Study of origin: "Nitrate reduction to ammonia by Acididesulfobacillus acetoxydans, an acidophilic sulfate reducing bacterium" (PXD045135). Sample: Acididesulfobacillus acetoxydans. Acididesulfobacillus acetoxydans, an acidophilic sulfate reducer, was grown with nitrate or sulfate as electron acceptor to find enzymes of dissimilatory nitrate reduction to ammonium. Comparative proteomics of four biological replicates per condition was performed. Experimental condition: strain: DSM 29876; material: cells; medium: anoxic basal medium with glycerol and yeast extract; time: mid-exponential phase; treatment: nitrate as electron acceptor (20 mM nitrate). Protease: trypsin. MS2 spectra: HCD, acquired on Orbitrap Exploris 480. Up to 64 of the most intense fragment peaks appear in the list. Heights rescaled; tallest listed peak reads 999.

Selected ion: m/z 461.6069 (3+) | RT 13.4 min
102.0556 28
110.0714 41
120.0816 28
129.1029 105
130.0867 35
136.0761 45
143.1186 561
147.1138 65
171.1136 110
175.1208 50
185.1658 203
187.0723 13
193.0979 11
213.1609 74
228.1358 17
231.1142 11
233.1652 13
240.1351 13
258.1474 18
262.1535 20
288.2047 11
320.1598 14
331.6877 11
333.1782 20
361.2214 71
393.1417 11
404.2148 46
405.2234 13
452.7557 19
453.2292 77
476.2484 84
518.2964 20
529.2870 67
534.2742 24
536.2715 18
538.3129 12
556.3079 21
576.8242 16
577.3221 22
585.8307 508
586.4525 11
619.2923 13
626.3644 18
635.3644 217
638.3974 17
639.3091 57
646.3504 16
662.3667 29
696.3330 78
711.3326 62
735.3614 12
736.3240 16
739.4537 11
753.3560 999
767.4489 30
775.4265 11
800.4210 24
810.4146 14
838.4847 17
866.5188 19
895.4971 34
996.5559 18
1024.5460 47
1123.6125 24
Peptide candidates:
1. IVLTRPAVEAGEK	99%
Calculated mass: 1381.7929 Da | Backbone bonds with an ion: 7 of 12 | Protein match: PhoH-like protein (DEACI_1274, A0A8S0WRR6) | Position in protein: 152-164 | Observed mass: 1381.799 Da | Order taken from the database: T4-R5, P6-E9, G11-E12
Peak assignments: 147.1138 [y1]; 333.1782 [y3]; 404.2148 [y4]; 800.4210 [y8]; 529.2870 [y10^2]; 585.8307 [y11^2]; 635.3644 [y12^2]; 213.1609 [b2]; 129.1029 [y1-H2O]; 130.0867 [y1-NH3]; 258.1474 [y2-H2O]; 576.8242 [y11-H2O^2]; 577.3221 [y11-NH3^2]; 626.3644 [y12-H2O^2]; 185.1658 [a2]; 102.0556 [imm. E]
Further peaks fit a co-eluting peptide: GIGGYDVSR/2 at m/z 462.23, with 171.1136 [b2]; 175.1208 [y1]; 228.1358 [b3]; 262.1535 [y2]; 361.2214 [y3]; 476.2484 [y4]; 639.3091 [y5]; 696.3330 [y6]; 753.3560 [y7]